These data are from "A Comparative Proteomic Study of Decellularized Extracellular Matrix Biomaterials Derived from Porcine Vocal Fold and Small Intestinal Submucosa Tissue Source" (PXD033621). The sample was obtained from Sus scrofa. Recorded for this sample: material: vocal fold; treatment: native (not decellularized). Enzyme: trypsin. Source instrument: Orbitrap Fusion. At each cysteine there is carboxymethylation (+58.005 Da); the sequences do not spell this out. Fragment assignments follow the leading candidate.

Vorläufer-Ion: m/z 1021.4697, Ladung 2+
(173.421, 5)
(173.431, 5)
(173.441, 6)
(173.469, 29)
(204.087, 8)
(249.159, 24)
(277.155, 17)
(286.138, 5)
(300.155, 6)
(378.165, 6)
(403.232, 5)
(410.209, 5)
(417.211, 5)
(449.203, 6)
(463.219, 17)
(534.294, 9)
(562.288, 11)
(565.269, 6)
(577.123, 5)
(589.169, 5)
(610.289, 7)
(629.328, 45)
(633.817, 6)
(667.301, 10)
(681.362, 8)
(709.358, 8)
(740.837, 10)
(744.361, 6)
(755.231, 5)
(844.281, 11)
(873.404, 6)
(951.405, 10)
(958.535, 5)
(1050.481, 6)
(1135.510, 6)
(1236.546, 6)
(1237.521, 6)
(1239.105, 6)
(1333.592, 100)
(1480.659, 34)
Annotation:
mz,ion
403.232,y4
629.328,y6
744.361,y7
873.404,y8
1135.510,y10
1236.546,y11
1333.592,y12
667.301,y12^2
1480.659,y13
740.837,y13^2
277.155,b2
463.219,b4
562.288,b5
709.358,b6
249.159,a2
534.294,a5
681.362,a6
286.138,int ADV
300.155,int LAD
Proposed sequence: YLADVFPTDFEDPEGAQK
P(correct): 99%
Alternatives: none
Chemical formula: C93H132N20O32
Theoretical neutral mass: 2040.9317 Da
Mass error: -3.3 ppm
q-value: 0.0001
Source protein: Serpin family A member 5 (SERPINA5, A0A8D1FD81)
Residues: 153-170
Protein's organism: Sus scrofa
Stretches of unproven order: Y1-L2, A3-D4, D9-F10, P13-E14, G15-K18